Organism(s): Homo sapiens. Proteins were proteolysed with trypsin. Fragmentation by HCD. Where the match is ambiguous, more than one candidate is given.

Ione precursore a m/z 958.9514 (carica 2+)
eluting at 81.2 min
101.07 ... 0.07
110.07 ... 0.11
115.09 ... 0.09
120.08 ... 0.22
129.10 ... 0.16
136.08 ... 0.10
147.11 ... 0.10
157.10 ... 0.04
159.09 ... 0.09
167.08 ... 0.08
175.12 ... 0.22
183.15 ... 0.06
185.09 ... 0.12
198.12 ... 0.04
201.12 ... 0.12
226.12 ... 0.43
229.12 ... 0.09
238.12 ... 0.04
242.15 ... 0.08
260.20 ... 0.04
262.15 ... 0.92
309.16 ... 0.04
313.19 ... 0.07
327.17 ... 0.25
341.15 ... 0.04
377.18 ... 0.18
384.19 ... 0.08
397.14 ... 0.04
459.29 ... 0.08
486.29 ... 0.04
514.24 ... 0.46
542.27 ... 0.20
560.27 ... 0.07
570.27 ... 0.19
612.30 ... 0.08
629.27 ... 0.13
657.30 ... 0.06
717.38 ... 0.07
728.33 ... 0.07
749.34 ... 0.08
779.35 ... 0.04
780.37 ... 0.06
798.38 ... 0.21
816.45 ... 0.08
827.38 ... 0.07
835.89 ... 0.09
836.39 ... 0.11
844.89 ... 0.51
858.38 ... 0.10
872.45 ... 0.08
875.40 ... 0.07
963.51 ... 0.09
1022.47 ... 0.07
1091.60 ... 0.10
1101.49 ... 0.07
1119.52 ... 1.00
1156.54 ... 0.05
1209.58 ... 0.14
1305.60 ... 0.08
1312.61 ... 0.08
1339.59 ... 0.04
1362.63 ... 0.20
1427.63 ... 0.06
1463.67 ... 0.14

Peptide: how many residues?
The peptide has 16 residues.

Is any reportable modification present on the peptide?
Yes. Reportable: deamidation on N14.

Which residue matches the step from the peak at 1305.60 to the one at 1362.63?
Observed 57.03, residue mass 57.02, matched to glycine (G).

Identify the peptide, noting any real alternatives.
{"IDPQTGWPFFVDHN[+0.9840]SR": "99%"}

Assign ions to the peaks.
175.12 is y1 | 262.15 is y2 | 377.18 is y3 | 514.24 is y4 | 629.27 is y5 | 728.33 is y6 | 875.40 is y7 | 1022.47 is y8 | 1119.52 is y9 | 560.27 is y9^2+ | 1305.60 is y10 | 1362.63 is y11 | 1463.67 is y12 | 844.89 is y14^2+ | 229.12 is b2 | 612.30 is b6 | 798.38 is b7 | 858.38 is y7-NH3 | 835.89 is y14-H2O^2+ | 836.39 is y14-NH3^2+ | 780.37 is b7-H2O | 201.12 is a2 | 198.12 is internal-PQ-CO | 226.12 is internal-PQ | 309.16 is internal-PQT-H2O | 327.17 is internal-PQT | 341.15 is internal-DPQ | 384.19 is internal-PQTG | 570.27 is internal-PQTGW | 101.07 is imm. Q | 110.07 is imm. H | 120.08 is imm. F | 159.09 is imm. W

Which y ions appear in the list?
y1, y2, y3, y4, y5, y6, y7, y8, y9, y10, y11, y12 and y14.

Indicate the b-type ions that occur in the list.
b2, b6 and b7.

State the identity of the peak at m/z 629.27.
m/z 629.27 corresponds to y5, i.e. the last 5 residues (DHNSR), charge 1+.